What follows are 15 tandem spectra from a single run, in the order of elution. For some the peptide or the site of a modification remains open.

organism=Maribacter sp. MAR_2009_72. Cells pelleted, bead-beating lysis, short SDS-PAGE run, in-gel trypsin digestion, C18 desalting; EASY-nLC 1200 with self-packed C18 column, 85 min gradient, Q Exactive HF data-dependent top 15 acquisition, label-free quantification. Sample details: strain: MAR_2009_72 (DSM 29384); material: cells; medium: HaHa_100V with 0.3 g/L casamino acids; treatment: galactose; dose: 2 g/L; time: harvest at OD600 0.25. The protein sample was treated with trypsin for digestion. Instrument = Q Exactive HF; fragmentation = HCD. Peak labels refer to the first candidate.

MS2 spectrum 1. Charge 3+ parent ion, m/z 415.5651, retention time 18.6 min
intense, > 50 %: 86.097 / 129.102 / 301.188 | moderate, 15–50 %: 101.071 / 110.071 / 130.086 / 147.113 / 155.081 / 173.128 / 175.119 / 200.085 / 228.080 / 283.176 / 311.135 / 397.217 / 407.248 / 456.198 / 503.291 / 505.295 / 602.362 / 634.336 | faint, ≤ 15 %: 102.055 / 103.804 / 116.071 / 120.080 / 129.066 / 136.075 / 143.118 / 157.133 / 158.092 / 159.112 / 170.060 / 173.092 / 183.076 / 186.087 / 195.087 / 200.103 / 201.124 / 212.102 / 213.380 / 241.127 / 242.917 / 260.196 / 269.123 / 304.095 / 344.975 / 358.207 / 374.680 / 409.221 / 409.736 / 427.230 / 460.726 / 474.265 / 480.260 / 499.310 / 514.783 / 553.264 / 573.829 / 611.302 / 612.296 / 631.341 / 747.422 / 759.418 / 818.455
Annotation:
mz,ion
86.097,Imm-L/I
101.071,a1
102.055,Imm-E
129.102,y1-18
130.086,y1-17
147.113,y1
183.076,b2-17
200.103,b2
201.124,y3-17^2+
311.135,b3-17
409.221,b4-18
409.736,y7^2+
427.230,b4
480.260,b5-18
505.295,y4
514.783,y9-17^2+
634.336,y5
747.422,y6
818.455,y7
Hits: {"QAQVAIESE(me)KK": "85%"}
Bond coverage: 6 of 10; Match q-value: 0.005; Neutral mass: 1243.673 Da; Stretches of unproven order: Q1-A2, Q3-V4, S8-K10

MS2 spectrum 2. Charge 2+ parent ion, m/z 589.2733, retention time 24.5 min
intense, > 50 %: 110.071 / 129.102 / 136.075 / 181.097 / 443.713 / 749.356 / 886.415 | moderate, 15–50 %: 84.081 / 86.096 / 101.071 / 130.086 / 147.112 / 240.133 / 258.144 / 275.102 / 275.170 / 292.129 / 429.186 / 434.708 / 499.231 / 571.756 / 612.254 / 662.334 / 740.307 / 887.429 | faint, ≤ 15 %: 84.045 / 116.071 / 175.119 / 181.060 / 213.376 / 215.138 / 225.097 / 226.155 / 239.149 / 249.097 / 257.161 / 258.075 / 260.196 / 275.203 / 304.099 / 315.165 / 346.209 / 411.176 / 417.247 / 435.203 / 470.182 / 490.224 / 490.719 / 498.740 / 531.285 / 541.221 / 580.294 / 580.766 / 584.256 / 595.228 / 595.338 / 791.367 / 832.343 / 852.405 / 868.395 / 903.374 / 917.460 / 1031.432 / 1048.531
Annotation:
mz,ion
84.045,Imm-Q-17
84.081,Imm-K-17
101.071,Imm-Q
110.071,Imm-H
129.102,y1-18
130.086,y1-17
136.075,Imm-Y
147.112,y1
225.097,internal HS
257.161,y2-18
258.144,y2-17
275.102,b2-17
275.170,y2
292.129,b2
346.209,y3
411.176,b3-18
417.247,y4
429.186,b3
434.708,y8-18^2+
435.203,y8-17^2+
443.713,y8^2+
470.182,internal HSMN
498.740,y9-18^2+
499.231,y9-17^2+
531.285,y5
580.766,precursor-17^2+
662.334,y6
749.356,y7
832.343,b7
868.395,y8-18
886.415,y8
903.374,b8
1031.432,b9
Hits: {"YQHSMNAAQK": "99%"}
Bond coverage: 8 of 9; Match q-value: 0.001; Neutral mass: 1176.532 Da; Peptide ends: one end was not made by the enzyme; Stretches of unproven order: Y1-Q2

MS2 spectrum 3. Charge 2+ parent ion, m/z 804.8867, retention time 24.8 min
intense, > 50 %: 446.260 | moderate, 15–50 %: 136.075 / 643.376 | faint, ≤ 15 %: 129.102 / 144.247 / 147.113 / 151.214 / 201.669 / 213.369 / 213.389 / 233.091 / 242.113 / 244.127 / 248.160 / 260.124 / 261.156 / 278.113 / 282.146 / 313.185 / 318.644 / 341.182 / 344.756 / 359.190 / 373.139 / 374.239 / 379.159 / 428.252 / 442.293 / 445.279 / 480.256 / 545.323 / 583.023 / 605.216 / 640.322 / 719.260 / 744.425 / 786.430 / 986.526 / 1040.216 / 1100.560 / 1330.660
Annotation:
mz,ion
129.102,y1-18
136.075,Imm-Y
147.113,y1
244.127,y2-17
261.156,y2
278.113,b2
374.239,y3
379.159,b3
428.252,y4-17
445.279,y4
605.216,b5-17
643.376,y6
719.260,b6-17
744.425,y7
986.526,y9
1100.560,y10
1330.660,y12
Hits: {"YNTENNQTPTALNK selected as M+1": "99%"}
Bond coverage: 10 of 13; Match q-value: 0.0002; Neutral mass: 1607.759 Da (M+1 peak); Stretches of unproven order: Y1-N2, N6-Q7, P9-T10

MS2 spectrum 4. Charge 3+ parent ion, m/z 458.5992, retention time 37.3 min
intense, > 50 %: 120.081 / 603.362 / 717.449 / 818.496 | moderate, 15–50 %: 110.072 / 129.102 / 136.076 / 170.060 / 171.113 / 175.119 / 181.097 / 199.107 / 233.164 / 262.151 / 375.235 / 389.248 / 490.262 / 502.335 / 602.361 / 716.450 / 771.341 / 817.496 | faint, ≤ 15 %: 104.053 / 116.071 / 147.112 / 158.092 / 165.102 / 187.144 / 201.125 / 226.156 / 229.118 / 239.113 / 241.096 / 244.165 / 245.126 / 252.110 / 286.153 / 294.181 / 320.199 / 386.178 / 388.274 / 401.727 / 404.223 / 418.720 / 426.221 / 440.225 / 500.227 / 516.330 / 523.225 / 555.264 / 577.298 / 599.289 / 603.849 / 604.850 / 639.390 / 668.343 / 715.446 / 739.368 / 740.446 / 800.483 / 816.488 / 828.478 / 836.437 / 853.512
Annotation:
mz,ion
110.072,Imm-H
120.081,Imm-F
158.092,y1-17
175.119,y1
320.199,y5^2+
389.248,y3
502.335,y4
603.849,y10-18^2+
639.390,y5
740.446,y6
853.512,y7
Hits: {"FQDKLTHILTR selected as M+2": "85%"}
Bond coverage: 6 of 10; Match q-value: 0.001; Protein match: Acetolactate synthase (ilvB, A0ABU7IVJ8); Neutral mass: 1372.776 Da (M+2 peak); Stretches of unproven order: F1-K4, L9-T10

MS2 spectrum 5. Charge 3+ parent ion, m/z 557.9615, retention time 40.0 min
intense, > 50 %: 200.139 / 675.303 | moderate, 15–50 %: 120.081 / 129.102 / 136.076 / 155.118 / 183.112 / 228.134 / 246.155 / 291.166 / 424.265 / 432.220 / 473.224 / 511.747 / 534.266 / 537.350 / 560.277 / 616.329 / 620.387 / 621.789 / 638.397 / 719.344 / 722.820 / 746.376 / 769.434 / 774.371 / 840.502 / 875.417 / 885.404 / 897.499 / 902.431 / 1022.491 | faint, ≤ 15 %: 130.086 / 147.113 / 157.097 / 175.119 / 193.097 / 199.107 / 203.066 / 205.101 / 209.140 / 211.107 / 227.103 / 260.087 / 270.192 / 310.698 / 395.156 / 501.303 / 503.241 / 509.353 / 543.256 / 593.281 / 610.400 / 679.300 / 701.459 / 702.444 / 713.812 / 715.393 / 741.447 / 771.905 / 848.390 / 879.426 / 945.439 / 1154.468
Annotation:
mz,ion
175.119,y1
246.155,y2
270.192,b2
310.698,b6-18^2+
424.265,b4
432.220,y4
509.353,a5
537.350,b5
543.256,y5-17
560.277,y5
610.400,a6
620.387,b6-18
638.397,b6
675.303,y6
741.447,a7
769.434,b7
774.371,y7
885.404,y8-17
897.499,b8
902.431,y8
Hits: {"RIPGITMQVDQGEAR selected as M+1": "99%"}
Bond coverage: 11 of 14; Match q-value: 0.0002; Neutral mass: 1670.863 Da (M+1 peak); Stretches of unproven order: R1-I2, P3-G4, G12-E13

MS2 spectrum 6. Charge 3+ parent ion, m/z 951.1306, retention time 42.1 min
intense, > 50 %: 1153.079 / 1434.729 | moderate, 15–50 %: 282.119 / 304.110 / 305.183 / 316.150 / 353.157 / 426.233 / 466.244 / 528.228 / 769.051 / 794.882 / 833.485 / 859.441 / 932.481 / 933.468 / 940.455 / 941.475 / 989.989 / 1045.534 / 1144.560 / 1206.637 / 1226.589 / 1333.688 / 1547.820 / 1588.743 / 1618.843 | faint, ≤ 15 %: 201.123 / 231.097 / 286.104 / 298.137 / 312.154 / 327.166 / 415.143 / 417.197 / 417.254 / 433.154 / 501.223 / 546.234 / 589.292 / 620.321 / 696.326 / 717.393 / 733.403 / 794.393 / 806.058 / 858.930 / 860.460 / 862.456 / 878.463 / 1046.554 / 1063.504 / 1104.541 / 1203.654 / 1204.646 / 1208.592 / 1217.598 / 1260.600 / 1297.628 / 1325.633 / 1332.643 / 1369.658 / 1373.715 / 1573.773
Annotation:
mz,ion
201.123,b2
231.097,internal TE
298.137,b3-18
305.183,y3
316.150,b3
327.166,internal PTQ
417.197,b4
426.233,internal PTQV
433.154,internal SDTE
466.244,y9-18^2+
528.228,b5-18
546.234,b5
620.321,y6
717.393,internal PTQVYK
733.403,y7
794.882,y15^2+
858.930,y16^2+
862.456,y8
940.455,y17^2+
989.989,y18^2+
1045.534,y10-18
1104.541,y20^2+
1144.560,y21-17^2+
1153.079,y21^2+
1208.592,y11-18
1217.598,y22^2+
1226.589,y11
1297.628,y12
1325.633,y24^2+
1588.743,y15
Hits: {"LSDTEPTQVYKPGHAYNSELSLDGTK selected as M+1": "99%"}
Bond coverage: 15 of 25; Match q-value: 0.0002; Protein match: Predicted dehydrogenase (SAMN05192540_1347, A0A1H4LME5); Neutral mass: 2850.370 Da (M+1 peak); Stretches of unproven order: L1-S2, T7-Q8, P12-H14, Y16-S18, S21-D23, G24-K26

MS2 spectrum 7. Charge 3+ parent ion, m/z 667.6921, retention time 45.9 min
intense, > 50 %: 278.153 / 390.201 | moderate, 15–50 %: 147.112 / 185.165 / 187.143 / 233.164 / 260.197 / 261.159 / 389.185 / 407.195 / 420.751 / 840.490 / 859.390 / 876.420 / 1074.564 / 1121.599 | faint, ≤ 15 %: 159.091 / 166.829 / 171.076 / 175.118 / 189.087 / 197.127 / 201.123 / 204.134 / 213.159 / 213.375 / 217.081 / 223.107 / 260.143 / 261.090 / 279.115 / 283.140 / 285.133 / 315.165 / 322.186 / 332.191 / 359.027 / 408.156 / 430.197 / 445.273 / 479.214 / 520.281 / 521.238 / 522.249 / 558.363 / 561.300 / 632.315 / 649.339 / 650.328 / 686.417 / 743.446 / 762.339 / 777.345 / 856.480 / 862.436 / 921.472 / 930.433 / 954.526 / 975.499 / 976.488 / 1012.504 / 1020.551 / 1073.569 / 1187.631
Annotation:
mz,ion
147.112,y1
189.087,a2
204.134,y2
217.081,b2
283.140,internal ANP
315.165,y3-17
332.191,y3
389.185,b7^2+
420.751,y8^2+
430.197,b8-17^2+
445.273,y4
558.363,y5
686.417,y6
743.446,y7
777.345,b7
840.490,y8
859.390,b8-17
876.420,b8
954.526,y9
975.499,b9
Hits: {"SENFNKGVVANPGQLLQGK selected as M+1": "99%"}
Bond coverage: 13 of 18; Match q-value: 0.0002; Neutral mass: 2000.054 Da (M+1 peak); Stretches of unproven order: S1-E2, N3-G7

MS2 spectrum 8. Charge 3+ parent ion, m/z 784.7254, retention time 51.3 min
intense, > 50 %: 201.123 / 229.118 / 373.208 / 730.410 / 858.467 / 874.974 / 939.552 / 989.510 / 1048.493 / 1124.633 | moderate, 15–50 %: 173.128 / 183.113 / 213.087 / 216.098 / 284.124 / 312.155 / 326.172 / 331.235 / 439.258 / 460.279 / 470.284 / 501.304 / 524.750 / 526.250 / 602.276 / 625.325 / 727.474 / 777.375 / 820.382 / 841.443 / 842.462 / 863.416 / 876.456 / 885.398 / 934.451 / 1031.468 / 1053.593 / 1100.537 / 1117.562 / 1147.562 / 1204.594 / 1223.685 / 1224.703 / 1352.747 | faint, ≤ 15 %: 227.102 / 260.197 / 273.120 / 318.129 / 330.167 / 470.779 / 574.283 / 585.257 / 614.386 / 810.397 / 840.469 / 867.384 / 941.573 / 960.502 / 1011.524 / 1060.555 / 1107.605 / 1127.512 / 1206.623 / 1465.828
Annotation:
mz,ion
201.123,a2
216.098,internal SQ
229.118,b2
260.197,y2
312.155,b3-18
330.167,b3
331.235,y3
460.279,y4
524.750,b9^2+
574.283,b10^2+
730.410,y7
840.469,y8-18
841.443,y8-17
858.467,y8
863.416,b7
934.451,b8
989.510,y9
1031.468,b9-17
1048.493,b9
1100.537,y10-17
1117.562,y10
1147.562,b10
1204.594,y11
Hits: {"VETEKFEANVSQMQGNVEALK selected as M+1": "99%"}
Bond coverage: 13 of 20; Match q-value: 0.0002; Protein match: Phage shock protein A (SAMN05192540_3094, A0A1H4S9K9); Neutral mass: 2351.154 Da (M+1 peak); Stretches of unproven order: V1-E2, E4-E7, G15-V17, L20-K21

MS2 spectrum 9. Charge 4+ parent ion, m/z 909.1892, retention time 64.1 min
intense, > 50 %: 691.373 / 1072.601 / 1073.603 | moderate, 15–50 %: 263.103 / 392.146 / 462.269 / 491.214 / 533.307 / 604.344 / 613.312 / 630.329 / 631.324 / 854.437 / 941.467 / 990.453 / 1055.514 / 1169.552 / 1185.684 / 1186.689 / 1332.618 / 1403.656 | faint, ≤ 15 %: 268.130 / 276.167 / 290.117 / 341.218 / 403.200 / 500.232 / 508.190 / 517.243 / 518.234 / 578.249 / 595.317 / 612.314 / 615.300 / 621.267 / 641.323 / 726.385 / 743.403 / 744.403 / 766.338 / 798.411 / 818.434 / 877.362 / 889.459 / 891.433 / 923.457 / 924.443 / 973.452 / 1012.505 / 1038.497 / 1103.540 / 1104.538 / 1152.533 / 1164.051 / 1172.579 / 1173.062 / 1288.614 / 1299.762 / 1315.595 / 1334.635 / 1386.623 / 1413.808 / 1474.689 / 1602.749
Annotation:
mz,ion
263.103,b2
276.167,y2
392.146,b3
462.269,y4
491.214,b4
533.307,y5
578.249,b5
604.344,y6
641.323,internal PSTINQ
691.373,y7
854.437,y8
877.362,b9
923.457,y9-18
924.443,y9-17
941.467,y9
973.452,y19^2+
990.453,b10
1038.497,y10-17
1055.514,y10
1103.540,b11
1104.538,b11 iso1
1152.533,y11-17
1164.051,y23-17^2+
1169.552,y11
1288.614,b13
1315.595,y12-17
1332.618,y12
1386.623,y13-17
1403.656,y13
1474.689,y14
1602.749,y16
Hits: {"DFEVSGGGQLLGQPSTINQTGAAAYNNSYSAASVTR selected as M+2": "95%"}
Bond coverage: 22 of 35; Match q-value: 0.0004; Neutral mass: 3632.728 Da (M+2 peak); Stretches of unproven order: D1-F2, G6-Q9, G12-Q13, P14-I17, N18-T20, G21-A22, S33-V34, T35-R36

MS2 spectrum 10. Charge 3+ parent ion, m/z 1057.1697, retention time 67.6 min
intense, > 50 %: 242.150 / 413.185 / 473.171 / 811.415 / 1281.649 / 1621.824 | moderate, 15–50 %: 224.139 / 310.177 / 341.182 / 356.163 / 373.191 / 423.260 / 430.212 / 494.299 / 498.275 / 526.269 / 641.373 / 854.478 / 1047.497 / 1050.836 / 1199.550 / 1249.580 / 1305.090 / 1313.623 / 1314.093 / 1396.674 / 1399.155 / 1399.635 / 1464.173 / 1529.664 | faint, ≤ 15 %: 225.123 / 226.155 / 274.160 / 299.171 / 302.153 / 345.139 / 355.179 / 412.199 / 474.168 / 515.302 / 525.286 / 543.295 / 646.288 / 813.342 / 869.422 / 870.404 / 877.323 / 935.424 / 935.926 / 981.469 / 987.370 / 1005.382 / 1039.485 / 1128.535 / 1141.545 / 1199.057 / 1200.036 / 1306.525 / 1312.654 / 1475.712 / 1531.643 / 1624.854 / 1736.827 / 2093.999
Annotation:
mz,ion
224.139,b2-18
225.123,b2-17
226.155,internal PK
242.150,b2
299.171,internal GIQ
302.153,internal IMG
310.177,y2
341.182,internal DPK
345.139,internal QTD
355.179,b3-18
356.163,b3-17
373.191,b3
412.199,b4-18
413.185,b4-17
423.260,y3
430.212,b4
473.171,internal PMED
494.299,y4
515.302,a5
525.286,b5-18
526.269,b5-17
543.295,b5
641.373,y5
811.415,y14^2+
854.478,y7
869.422,b8-18
870.404,b8-17
935.424,b17-18^2+
935.926,b17-18^2+ iso1
1047.497,y18^2+
1050.836,precursor-18^3+
1141.545,y20^2+
1199.057,y21^2+
1199.550,y21^2+ iso1
1249.580,y22^2+
1281.649,y11
1305.090,y23-17^2+
1396.674,y12
1464.173,y26^2+
1529.664,b14-18
1621.824,y14
2093.999,y18
Hits: {"QIMGIQTDSTPMEDPKDPTNDNVFALYK selected as M+1": "99%"}
Bond coverage: 16 of 27; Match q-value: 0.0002; Neutral mass: 3168.487 Da (M+1 peak); Stretches of unproven order: Q1-I2, S9-T10, P11-D14, P15-K16, P18-D21, N22-V23, Y27-K28

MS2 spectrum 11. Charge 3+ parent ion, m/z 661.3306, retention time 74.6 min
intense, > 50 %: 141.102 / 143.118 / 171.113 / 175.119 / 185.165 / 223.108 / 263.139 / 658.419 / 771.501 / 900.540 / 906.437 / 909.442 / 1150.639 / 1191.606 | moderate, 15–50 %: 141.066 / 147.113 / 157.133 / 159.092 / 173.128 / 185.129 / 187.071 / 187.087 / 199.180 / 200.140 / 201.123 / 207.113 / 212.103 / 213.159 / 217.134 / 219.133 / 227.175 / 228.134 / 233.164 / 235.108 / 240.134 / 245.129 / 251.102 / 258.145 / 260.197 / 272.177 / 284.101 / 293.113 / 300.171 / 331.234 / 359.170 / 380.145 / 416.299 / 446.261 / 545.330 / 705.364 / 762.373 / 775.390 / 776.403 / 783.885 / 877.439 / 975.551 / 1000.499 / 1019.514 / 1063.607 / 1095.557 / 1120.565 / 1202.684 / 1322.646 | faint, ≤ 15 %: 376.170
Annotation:
mz,ion
159.092,Imm-W
175.119,y1
200.140,y3-17^2+
272.177,a2
300.171,b2
359.170,internal NPF
376.170,internal PFM
416.299,y3
775.390,y6
783.885,y13^2+
906.437,y7
1019.514,y8
1120.565,y9
1191.606,y10
1322.646,y11
Hits: {"IWNPFMATLMDEDIKR selected as M+2": "98%"}
Bond coverage: 10 of 15; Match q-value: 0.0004; Neutral mass: 1980.970 Da (M+2 peak); Stretches of unproven order: I1-W2, P4-F5, D11-D13, I14-K15

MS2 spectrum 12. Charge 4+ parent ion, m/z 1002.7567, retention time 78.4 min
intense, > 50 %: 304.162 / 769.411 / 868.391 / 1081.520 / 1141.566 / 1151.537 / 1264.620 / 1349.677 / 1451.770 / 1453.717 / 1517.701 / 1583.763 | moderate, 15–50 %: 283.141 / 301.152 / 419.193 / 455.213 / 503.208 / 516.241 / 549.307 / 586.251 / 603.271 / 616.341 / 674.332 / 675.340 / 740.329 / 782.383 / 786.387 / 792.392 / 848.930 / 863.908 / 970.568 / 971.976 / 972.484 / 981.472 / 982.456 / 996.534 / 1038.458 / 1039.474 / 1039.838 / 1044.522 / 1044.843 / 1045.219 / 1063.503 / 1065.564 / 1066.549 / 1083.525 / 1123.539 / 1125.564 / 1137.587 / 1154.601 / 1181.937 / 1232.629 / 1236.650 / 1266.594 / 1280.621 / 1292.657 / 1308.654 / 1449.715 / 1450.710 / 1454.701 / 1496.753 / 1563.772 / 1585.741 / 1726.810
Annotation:
mz,ion
283.141,b3-18
301.152,b3
549.307,y5
1044.522,y28^3+
1181.937,y32^3+
1236.650,b23-18^2+
1517.701,y13
Hits: {"VNSYGLEITELSTHLQGQLVAVHPAYDLM(ox)FDSFAPK selected as M+1": "45%"}
Neutral mass: 4006.998 Da (M+1 peak)

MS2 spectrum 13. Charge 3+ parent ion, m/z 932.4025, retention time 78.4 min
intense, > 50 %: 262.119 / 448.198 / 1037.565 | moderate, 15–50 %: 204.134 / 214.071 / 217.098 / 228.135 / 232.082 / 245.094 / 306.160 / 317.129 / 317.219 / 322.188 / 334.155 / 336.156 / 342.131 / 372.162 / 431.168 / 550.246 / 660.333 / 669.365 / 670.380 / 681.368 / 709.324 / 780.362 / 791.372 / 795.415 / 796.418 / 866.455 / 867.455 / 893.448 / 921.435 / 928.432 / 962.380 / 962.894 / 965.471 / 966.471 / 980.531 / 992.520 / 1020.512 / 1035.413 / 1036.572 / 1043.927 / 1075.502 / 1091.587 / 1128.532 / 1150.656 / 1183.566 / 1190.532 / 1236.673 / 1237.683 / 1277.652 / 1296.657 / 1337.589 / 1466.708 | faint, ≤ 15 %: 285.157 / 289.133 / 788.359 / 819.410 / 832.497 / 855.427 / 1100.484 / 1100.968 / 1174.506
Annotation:
mz,ion
204.134,y2
245.094,b2-17
262.119,b2
317.219,y3
431.168,b3-17
448.198,b3
660.333,y6
791.372,y7
928.432,y8
962.894,y16^2+
1035.413,y17-18^2+
1075.502,y9
1100.484,b8
1100.968,y18^2+
1174.506,y19^2+
1190.532,y10
1337.589,y11
Hits: {"FNWFLYNN(deam)NDEFDFHMNNDLGK": "45%", "FNWFLYN(deam)NNDEFDFHMNNDLGK": "25%", "FNWFLYNNN(deam)DEFDFHMNNDLGK": "25%"}
The peaks do not settle the modification site.
Neutral mass: 2794.186 Da

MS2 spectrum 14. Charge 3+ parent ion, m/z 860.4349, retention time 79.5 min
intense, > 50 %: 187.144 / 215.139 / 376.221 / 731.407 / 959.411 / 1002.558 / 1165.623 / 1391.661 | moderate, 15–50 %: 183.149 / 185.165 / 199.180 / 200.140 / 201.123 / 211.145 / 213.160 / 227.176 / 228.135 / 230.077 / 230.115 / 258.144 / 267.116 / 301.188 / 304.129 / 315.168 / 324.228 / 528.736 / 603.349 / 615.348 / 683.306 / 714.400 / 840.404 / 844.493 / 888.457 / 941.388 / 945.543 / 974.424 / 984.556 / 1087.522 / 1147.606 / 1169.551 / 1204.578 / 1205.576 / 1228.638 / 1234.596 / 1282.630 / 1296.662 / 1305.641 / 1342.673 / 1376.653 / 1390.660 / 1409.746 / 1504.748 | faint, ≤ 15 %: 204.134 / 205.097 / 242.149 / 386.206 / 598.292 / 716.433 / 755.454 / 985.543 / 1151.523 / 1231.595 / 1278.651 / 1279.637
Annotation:
mz,ion
183.149,internal PL-28
185.165,a2
187.144,internal TI-28
199.180,internal LL-28
200.140,internal NI-28
201.123,internal LS
211.145,internal PL
213.160,b2
215.139,internal TI
227.176,internal LL
228.135,internal NI
230.115,internal TQ
242.149,internal IQ
258.144,y2-17
324.228,internal PLL
376.221,y3
603.349,y5
731.407,y6
844.493,y7
945.543,y8
959.411,b8
984.556,y9-18
985.543,y9-17
1002.558,y9
1147.606,y10-18
1165.623,y10
1169.551,b10
1231.595,y21-17^2+
1278.651,y11-18
1279.637,y11-17
1282.630,b11
1296.662,y11
1409.746,y12
Hits: {"VLSWDDDQPLLMYGTIQNITQK selected as M+1": "99%"}
Bond coverage: 11 of 21; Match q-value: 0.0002; Neutral mass: 2578.283 Da (M+1 peak); Stretches of unproven order: V1-L2, S3-Q8, P9-L10, N18-I19, T20-K22

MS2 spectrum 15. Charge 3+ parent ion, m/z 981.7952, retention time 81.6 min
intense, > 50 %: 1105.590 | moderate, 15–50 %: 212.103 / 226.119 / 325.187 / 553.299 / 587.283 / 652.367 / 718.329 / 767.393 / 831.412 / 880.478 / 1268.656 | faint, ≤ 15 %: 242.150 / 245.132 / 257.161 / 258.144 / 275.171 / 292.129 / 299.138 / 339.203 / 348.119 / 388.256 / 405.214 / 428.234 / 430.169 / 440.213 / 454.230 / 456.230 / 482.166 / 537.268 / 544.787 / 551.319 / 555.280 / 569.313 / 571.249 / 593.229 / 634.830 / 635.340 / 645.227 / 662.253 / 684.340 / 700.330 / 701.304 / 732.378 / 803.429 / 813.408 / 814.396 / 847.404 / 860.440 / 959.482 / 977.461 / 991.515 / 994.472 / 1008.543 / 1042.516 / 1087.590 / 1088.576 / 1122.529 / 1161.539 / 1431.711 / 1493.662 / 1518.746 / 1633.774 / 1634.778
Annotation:
mz,ion
212.103,internal PN
226.119,internal PQ
242.150,internal QL
245.132,internal LM
257.161,y2-18
258.144,y2-17
275.171,y2
292.129,internal YQ
325.187,internal PNL
339.203,internal PQL
388.256,y3
405.214,internal LYQ
430.169,internal QWD
440.213,internal DPNL
454.230,internal PQLD
456.230,internal PNLM
544.787,y9-17^2+
551.319,y4
553.299,y9^2+
555.280,internal PQLDT
569.313,internal PNLML
587.283,b5
634.830,y10^2+
635.340,y5-17
652.367,y5
718.329,b6
732.378,internal PNLMLY
767.393,y6
831.412,b7
880.478,y7
991.515,y8-17
994.472,b8
1008.543,y8
1105.590,y9
1122.529,b9
1268.656,y10
1431.711,y11
1518.746,y12
1633.774,y13
1634.778,y13 iso1
Hits: {"FDPNLMLYQWDSYYPQLDTYLQK selected as M+2": "98%"}
Bond coverage: 17 of 22; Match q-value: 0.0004; Neutral mass: 2942.364 Da (M+2 peak); Stretches of unproven order: F1-L5, Q22-K23